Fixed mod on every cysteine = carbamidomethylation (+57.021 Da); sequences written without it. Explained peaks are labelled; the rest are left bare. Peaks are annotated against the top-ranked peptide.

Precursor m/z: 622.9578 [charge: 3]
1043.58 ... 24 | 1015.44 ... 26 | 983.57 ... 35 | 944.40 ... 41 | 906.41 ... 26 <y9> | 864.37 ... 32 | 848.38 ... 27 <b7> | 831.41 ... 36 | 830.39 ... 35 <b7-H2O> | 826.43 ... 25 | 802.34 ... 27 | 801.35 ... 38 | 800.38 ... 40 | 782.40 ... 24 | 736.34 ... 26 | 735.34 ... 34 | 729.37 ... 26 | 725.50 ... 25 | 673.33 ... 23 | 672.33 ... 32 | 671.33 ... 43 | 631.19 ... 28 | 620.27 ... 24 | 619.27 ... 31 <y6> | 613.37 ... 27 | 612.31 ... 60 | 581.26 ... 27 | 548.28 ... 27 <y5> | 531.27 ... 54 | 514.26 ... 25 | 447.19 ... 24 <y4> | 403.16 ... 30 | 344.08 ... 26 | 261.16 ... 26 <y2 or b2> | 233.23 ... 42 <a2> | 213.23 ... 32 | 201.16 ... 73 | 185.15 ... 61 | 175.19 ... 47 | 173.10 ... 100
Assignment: IFDDLEDIDTAATEGNK [very likely]
Formula: C79H123N19O33 | Calculated monoisotopic mass: 1865.8531 Da | Mass error: -0.8 ppm | Matched intensity: 17% | Bond coverage: 5 of 16 | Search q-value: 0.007 | Protein's organism: Trichodesmium erythraeum | Measured neutral mass: 1865.852 Da | Residues the ladder does not order: I1-D7, D9-A11, E14-K17

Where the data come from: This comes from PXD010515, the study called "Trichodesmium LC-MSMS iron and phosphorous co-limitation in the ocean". The sample was sourced from Trichodesmium erythraeum IMS101. Recorded for this sample: strain: IMS101. Digestion of the proteins employed trypsin. Instrument: Orbitrap Fusion. Low-resolution MS/MS; allow 0.5 m/z on fragment masses.